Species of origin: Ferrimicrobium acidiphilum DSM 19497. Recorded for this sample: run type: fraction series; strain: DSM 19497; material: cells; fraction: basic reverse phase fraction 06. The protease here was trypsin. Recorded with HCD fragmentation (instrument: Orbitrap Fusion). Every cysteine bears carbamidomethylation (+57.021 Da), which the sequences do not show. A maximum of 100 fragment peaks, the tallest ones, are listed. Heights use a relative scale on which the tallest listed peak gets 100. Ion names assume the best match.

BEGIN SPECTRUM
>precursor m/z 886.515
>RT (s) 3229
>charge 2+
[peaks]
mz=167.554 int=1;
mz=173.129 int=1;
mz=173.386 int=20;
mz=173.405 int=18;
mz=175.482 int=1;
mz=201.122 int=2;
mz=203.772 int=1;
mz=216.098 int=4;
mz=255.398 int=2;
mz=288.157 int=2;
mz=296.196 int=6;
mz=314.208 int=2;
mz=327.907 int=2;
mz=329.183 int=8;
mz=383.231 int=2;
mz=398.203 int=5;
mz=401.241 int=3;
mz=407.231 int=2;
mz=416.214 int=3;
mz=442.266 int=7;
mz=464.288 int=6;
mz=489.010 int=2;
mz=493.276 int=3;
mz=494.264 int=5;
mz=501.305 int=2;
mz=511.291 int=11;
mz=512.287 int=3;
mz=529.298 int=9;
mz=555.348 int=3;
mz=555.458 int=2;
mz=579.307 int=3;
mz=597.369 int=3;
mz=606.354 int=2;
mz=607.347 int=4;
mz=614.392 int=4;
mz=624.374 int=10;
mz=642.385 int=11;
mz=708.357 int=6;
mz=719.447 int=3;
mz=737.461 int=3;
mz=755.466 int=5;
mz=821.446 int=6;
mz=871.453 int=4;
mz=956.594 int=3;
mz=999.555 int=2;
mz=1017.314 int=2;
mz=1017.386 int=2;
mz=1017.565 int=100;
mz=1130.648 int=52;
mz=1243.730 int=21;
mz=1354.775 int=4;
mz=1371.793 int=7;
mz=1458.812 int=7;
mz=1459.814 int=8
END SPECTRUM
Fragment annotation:
* 464.288 = y4
* 579.307 = y5 +N(+0.98)
* 708.357 = y6 +E
* 821.446 = y7 +I
* 1017.565 = y9 +PV
* 1130.648 = y10 +L
* 1243.730 = y11 +I
* 1371.793 = y12 +Q
* 1458.812 = y13 +S
* 201.122 = b2 +LS
* 314.208 = b3 +L
* 401.241 = b4 +S
* 529.298 = b5 +Q
* 642.385 = b6 +I
* 755.466 = b7 +L
* 999.555 = y9-H2O
* 1354.775 = y12-NH3
* 296.196 = b3-H2O
* 383.231 = b4-H2O
* 511.291 = b5-H2O
* 624.374 = b6-H2O
* 737.461 = b7-H2O
* 173.129 = a2
* 501.305 = a5
* 614.392 = a6
* 216.098 = int. SQ
* 288.157 = int. SLS
* 329.183 = int. LSQ
* 416.214 = int. SLSQ
* 442.266 = int. LSQI
* 1459.814 = y13 isotope
Interpretation: LSLSQILPVIEN(+0.98)FGLK
Posterior probability: 99%
Share of listed intensity explained: 77%
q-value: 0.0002
Source protein: NAD-specific glutamate dehydrogenase (gdhB, A0A0D8FYP6)
Residues: 557-572
Organism: Ferrimicrobium acidiphilum
Stretches of unproven order: L1-S2, P8-V9, F13-K16